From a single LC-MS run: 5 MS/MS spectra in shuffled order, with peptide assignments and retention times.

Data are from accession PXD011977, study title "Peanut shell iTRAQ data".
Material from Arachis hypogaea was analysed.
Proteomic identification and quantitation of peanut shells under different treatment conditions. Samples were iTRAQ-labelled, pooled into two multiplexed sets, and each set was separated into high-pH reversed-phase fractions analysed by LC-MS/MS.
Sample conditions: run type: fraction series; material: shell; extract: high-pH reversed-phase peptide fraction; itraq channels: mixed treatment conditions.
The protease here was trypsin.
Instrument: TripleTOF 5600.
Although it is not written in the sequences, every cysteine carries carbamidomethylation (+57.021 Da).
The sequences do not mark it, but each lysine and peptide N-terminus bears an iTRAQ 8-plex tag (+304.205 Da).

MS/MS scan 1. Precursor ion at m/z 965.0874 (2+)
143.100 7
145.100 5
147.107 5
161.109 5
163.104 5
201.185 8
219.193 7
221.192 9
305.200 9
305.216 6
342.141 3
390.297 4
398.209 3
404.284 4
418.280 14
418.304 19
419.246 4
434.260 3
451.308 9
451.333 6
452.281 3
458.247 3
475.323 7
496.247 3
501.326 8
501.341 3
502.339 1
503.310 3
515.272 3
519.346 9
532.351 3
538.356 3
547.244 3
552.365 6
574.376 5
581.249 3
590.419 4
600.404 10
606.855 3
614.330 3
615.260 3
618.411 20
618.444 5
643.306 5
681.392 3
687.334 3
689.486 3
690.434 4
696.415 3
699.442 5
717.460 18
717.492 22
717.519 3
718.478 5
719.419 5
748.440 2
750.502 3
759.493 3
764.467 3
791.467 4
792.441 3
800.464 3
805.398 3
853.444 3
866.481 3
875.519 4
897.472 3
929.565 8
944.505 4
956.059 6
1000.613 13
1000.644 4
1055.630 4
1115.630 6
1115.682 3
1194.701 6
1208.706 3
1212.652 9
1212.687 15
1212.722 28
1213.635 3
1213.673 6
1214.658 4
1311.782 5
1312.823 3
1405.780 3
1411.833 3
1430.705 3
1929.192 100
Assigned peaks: {"y2 +TK": 552.365, "y3 +F": 699.442, "y6 +SLT": 1000.613, "y7 +N(+0.98)": 1115.630, "y8 +P": 1212.687, "y8^2": 606.855, "b1 +I": 418.304, "b2 +T": 519.346, "b3 +V": 618.411, "b4 +V": 717.492, "b6 +PN(+0.98)": 929.565, "b2-18": 501.341, "b3-18": 600.404, "b9-18": 1212.722, "a1": 390.297, "a3": 590.419, "a4": 689.486, "precursor-18^2": 956.059, "tag ion": 305.216}
Proposed peptide: ITVVPN(+0.98)SLTFTK
Probability correct: 99%
Retention time: 31.9 min

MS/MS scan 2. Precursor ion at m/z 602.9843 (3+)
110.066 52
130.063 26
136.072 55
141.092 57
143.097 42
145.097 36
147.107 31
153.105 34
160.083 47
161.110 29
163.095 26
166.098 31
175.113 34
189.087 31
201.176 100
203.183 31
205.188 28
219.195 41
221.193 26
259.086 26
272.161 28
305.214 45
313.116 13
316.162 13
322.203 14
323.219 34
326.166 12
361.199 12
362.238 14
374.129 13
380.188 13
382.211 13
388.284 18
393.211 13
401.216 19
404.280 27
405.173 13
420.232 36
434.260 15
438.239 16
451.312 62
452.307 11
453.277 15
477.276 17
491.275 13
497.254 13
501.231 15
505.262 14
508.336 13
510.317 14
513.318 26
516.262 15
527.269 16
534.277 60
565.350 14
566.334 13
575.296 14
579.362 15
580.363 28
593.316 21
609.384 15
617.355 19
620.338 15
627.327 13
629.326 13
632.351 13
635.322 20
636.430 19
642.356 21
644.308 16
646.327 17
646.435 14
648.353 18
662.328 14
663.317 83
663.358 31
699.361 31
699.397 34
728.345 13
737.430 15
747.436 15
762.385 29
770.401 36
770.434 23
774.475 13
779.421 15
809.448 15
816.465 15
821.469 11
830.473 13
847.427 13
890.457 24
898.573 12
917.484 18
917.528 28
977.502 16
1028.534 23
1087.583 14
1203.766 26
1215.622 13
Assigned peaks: {"y4": 513.318, "y5 +E": 642.356, "y6 +G": 699.361, "y7 +A": 770.401, "y8 +F": 917.484, "b1 +N(+0.98)": 420.232, "b2 +N": 534.277, "b3 +E": 663.317, "b4 +V": 762.385, "b5 +Q": 890.457, "y9-17": 1028.534, "b2-18": 516.262, "a3": 635.322}
Proposed peptide: N(+0.98)NEVQFAGEIQPR
Probability correct: 95%
Retention time: 17.9 min

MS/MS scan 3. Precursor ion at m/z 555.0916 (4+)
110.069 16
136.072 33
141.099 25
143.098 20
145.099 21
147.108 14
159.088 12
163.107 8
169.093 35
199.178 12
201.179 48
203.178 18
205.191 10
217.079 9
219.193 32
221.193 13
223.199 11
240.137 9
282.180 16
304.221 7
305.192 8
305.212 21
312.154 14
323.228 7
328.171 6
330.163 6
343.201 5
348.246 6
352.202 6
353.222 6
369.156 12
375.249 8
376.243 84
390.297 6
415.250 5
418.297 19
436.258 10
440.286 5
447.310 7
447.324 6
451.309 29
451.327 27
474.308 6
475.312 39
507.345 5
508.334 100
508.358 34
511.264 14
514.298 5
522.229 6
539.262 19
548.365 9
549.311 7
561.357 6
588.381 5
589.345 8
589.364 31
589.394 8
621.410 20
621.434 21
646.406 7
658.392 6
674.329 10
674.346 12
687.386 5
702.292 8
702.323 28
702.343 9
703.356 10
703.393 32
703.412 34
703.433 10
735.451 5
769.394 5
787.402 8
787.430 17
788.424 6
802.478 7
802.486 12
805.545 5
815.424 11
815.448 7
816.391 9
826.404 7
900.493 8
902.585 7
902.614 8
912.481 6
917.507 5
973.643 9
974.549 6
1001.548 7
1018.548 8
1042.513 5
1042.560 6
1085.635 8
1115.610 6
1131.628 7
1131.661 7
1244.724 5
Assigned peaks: {"y2 +GK": 508.334, "y3 +I": 621.434, "y5 +AL": 805.545, "y6 +P": 902.585, "y7 +A": 973.643, "b1 +A": 376.243, "b2 +V": 475.312, "b3 +N": 589.364, "b4 +N": 703.412, "b5 +V": 802.478, "b6 +N(+0.98)": 917.507, "b7 +T": 1018.548, "b8 +I": 1131.628, "b9 +I": 1244.724, "a2": 447.324, "a3": 561.357, "internal-APA": 240.137, "internal-IAP": 282.180, "internal-IAPA": 353.222, "tag ion": 305.212}
Proposed peptide: AVNNVN(+0.98)TIIAPALIGK
Probability correct: 98%
Retention time: 32.3 min

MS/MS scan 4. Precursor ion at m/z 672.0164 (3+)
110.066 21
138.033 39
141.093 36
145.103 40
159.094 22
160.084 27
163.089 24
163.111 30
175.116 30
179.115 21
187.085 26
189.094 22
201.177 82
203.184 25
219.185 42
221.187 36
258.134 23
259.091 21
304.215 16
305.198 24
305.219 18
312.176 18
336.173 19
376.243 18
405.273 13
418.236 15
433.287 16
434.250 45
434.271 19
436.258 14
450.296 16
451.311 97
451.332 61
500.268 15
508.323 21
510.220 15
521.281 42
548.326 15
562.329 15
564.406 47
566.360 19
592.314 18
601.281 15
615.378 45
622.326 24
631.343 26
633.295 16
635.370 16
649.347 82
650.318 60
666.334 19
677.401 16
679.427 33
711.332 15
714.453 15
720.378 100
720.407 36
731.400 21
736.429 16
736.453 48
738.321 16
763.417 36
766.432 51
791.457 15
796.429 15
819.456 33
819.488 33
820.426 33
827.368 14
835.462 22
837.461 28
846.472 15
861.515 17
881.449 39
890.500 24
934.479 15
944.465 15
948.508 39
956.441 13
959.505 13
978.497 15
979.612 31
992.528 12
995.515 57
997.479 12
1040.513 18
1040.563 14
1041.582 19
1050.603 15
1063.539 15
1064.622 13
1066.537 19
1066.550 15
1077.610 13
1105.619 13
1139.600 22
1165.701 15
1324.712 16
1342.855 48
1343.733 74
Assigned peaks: {"y1 +R": 175.116, "y2 +H": 312.176, "y7": 766.432, "y8 +N(+0.98)": 881.449, "y9 +N": 995.515, "y10 +A": 1066.537, "b1 +E": 434.250, "b2 +S": 521.281, "b3 +E": 650.318, "b4 +I": 763.417, "b5 +G": 820.426, "b6 +Q": 948.508, "y5-17": 635.370, "a3": 622.326, "precursor-17^3": 666.334}
Proposed peptide: ESEIGQANN(+0.98)GGNLLHR
Probability correct: 98%
Retention time: 12.7 min

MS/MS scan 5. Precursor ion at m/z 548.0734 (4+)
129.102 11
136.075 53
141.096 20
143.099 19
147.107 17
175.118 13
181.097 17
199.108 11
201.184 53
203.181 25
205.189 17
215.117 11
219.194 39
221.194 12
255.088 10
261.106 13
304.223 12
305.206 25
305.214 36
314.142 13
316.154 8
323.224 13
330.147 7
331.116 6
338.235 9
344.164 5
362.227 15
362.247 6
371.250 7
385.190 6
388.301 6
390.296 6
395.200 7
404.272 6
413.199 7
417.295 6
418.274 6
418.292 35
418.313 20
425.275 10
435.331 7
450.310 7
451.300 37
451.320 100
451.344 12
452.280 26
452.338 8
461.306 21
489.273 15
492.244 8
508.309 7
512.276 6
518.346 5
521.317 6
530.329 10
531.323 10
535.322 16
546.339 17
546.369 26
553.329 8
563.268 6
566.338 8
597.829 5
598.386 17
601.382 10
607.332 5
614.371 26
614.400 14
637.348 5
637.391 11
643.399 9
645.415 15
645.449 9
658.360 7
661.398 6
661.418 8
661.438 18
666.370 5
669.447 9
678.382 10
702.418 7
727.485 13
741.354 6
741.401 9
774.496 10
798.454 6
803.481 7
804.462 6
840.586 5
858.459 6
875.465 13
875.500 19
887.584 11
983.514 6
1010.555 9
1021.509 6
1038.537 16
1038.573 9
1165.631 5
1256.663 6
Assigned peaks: {"y1 +K": 451.320, "y2 +Y": 614.371, "b1 +L": 418.292, "b2 +Q": 546.339, "b3 +V": 645.415, "b5 +N(+0.98)D": 875.465, "b6 +Y": 1038.537, "b6-17": 1021.509, "a1": 390.296, "a2": 518.346, "Imm-Y": 136.075, "tag ion": 305.206}
Proposed peptide: LQVN(+0.98)DYPTLLLYK
Probability correct: 98%
Retention time: 44.7 min